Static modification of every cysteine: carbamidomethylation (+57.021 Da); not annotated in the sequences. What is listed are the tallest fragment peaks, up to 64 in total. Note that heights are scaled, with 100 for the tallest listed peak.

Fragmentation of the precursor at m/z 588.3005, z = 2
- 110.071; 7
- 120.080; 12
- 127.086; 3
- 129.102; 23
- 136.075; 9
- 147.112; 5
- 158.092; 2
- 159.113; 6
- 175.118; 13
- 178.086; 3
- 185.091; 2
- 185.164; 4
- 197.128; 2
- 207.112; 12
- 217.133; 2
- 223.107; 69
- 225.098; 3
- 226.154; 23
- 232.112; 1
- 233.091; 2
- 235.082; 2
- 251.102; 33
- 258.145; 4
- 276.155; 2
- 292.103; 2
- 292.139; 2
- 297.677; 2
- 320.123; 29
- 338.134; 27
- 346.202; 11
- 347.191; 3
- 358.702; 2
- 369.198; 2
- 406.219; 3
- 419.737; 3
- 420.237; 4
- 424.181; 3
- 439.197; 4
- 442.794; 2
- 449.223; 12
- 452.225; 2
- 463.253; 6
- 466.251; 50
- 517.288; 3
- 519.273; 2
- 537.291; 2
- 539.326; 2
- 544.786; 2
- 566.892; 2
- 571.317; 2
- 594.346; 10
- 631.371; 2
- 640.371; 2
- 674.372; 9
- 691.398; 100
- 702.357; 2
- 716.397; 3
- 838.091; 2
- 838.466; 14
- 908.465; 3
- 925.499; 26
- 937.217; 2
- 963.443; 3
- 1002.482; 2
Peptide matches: {"SYSFPKPGHR": "99%"}
Monoisotopic mass: 1174.5883 Da
Explained intensity: 80%
Bond coverage: 8 of 9
Taxon: Homo sapiens
Order not shown by the fragments: G8-H9
Assigned peaks:
H immonium: 110.07
F immonium: 120.08
Y immonium: 136.08
y1-NH3: 158.09
y1: 175.12
a2: 223.11
int PK: 226.15
b2-H2O: 233.09
b2: 251.10
int PGH: 292.14
y5++: 297.68
b3-H2O: 320.12
b3: 338.13
y6++: 346.20
y3: 369.20
y7++: 419.74
int KPGH: 420.24
y4-NH3: 449.22
y8++: 463.25
y4: 466.25
int PKPGH: 517.29
y9++: 544.79
y5: 594.35
y6-NH3: 674.37
y6: 691.40
y7: 838.47
y8-NH3: 908.47
y8: 925.50

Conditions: Source organism: Homo sapiens. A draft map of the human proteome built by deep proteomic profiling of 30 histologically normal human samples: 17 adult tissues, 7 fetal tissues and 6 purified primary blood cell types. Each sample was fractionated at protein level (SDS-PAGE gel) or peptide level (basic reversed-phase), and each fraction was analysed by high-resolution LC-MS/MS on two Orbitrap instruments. Sample conditions: clinical group: histologically normal; time: adult; material: B cells; extract: basic reversed-phase peptide fractionation; method: basic reversed-phase fractionation, LTQ Orbitrap Elite; fraction: 04. Proteolysis: trypsin. Precursors were fragmented using HCD.